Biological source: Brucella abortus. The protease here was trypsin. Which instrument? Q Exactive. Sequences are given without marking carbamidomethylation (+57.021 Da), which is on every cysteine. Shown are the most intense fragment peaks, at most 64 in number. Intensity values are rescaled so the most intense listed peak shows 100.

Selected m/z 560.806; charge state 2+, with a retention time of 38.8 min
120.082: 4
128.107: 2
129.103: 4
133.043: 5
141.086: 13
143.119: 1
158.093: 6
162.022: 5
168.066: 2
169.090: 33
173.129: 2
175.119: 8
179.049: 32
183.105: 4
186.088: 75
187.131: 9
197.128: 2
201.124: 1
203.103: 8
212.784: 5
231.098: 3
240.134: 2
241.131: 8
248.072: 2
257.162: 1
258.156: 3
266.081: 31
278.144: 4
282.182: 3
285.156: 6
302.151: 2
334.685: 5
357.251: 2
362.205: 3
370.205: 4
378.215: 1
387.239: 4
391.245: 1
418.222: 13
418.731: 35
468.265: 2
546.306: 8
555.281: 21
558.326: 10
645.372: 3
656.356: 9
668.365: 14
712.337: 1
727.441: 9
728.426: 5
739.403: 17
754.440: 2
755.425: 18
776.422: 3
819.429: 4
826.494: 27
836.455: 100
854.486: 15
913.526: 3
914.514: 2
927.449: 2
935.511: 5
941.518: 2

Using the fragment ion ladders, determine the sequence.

The precursor at m/z 560.806 with charge 2+ has a neutral mass of 1119.597 Da.

y series, C-terminal residue first, counted from water plus a proton (19.018):
y1 175.119: +156.101 = R
y3 418.222: +243.103 = a gap, perhaps D + K, or D + Q, or E + N, or G + W
y4 555.281: +137.059 = H
y5 668.365: +113.084 = L/I
y6 739.403: +71.038 = A
y7 836.455: +97.052 = P
The last y ion falls 284.15 short of MH+, which corresponds to a gap, perhaps Q + R

For the b series, read from the N-terminus and start from a proton (1.007):
b2 186.088: +185.081 = a gap, perhaps A + N, or G + Q
b3 285.156: +99.068 = V

So far the sequence reads [185.081 Da]VPALH[243.103 Da]R, with masses in place of the unread parts. Any L could be I.

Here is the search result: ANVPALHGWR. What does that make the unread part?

Gap 185.081 -> AN (185.080)
Gap 243.103 -> GW (243.101)
Calculated mass 1119.594 Da; observed 1119.597 Da.

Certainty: 99%
Marked peaks: a(2) (158.093); y(1) (175.119); b(2) (186.088); internal-VP (197.128); a(3) (257.162); internal-PAL (282.182); b(3) (285.156); y(5)++ (334.685); y(6)++ (370.205); y(3) (418.222); y(7)++ (418.731); y(8)++ (468.265); y(4) (555.281); y(5) (668.365); y(6) (739.403); y(7)-NH3 (819.429); y(7) (836.455)